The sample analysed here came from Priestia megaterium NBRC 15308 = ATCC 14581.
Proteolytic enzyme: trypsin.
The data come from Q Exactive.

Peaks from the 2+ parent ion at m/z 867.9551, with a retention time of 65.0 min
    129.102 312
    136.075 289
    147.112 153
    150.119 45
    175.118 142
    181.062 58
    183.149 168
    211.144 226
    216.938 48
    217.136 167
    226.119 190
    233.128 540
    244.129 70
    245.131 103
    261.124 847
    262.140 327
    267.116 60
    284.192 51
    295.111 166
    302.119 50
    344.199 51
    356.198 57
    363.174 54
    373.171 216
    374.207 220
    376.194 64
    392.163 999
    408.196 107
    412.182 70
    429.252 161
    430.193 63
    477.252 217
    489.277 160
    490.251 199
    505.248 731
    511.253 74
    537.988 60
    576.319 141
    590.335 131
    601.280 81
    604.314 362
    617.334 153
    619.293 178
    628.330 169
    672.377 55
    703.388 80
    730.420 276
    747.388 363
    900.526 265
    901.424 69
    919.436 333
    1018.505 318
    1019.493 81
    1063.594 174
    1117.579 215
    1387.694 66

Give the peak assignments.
[(147.11, "y1 +K"), (262.14, "y2 +D"), (490.25, "y4 +VE"), (619.29, "y5 +E"), (747.39, "y6 +K"), (919.44, "y8 +GD"), (1018.51, "y9 +V"), (1117.58, "y10 +V"), (211.14, "b2 +IP"), (374.21, "b3 +Y"), (505.25, "b4 +M"), (129.10, "y1-H2O"), (244.13, "y2-H2O"), (373.17, "y3-H2O"), (601.28, "y5-H2O"), (901.42, "y8-H2O"), (356.20, "b3-H2O"), (183.15, "a2"), (477.25, "a4"), (344.20, "int(MLV)"), (392.16, "int(PYM)"), (408.20, "int(YML)"), (430.19, "int(GDKE)"), (604.31, "int(PYMLV)"), (703.39, "int(PYMLVV)"), (136.08, "imm(Y)")]

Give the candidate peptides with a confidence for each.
{"IPYMLVVGDKEVEDK": "almost certain, 99%"}

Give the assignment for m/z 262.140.
Peak at m/z 262.140, assigned y2: the last 2 residues (DK), charge 1+.

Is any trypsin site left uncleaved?
The sequence shows 1: after K10.